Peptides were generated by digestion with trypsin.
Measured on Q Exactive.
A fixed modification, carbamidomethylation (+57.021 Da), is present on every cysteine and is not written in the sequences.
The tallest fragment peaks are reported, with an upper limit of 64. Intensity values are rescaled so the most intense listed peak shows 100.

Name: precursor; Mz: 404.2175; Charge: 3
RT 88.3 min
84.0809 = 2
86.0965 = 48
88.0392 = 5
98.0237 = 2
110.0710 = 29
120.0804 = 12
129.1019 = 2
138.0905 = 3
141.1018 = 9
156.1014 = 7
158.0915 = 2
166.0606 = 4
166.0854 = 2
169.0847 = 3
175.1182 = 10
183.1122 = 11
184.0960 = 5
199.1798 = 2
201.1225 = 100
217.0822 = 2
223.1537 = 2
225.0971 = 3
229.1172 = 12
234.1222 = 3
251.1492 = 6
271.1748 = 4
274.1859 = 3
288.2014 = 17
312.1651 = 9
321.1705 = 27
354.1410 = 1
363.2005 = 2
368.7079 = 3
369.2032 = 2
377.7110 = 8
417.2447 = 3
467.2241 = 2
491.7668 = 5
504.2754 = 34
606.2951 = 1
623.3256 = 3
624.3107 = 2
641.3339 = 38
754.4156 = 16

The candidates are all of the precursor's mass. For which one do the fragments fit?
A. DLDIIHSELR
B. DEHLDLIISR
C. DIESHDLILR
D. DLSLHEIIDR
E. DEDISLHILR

Answer: A
b and y ions matched in the spectrum: 10 for A, 1 for B, 4 for C, 3 for D and 2 for E.

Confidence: secure
Ions assigned:
immonium L/I 86.0965
a1 88.0392
immonium H 110.0710
y1-NH3 158.0915
y1 175.1182
a2 201.1225
internal SE 217.0822
internal IH-CO 223.1537
internal HS 225.0971
b2 229.1172
internal IH 251.1492
y2-NH3 271.1748
y2 288.2014
y5-H2O^2 312.1651
y5^2 321.1705
internal HSE 354.1410
y6-H2O^2 368.7079
y6-NH3^2 369.2032
y6^2 377.7110
y3 417.2447
internal IHSE 467.2241
y8^2 491.7668
y4 504.2754
y5-H2O 623.3256
y5-NH3 624.3107
y5 641.3339
y6 754.4156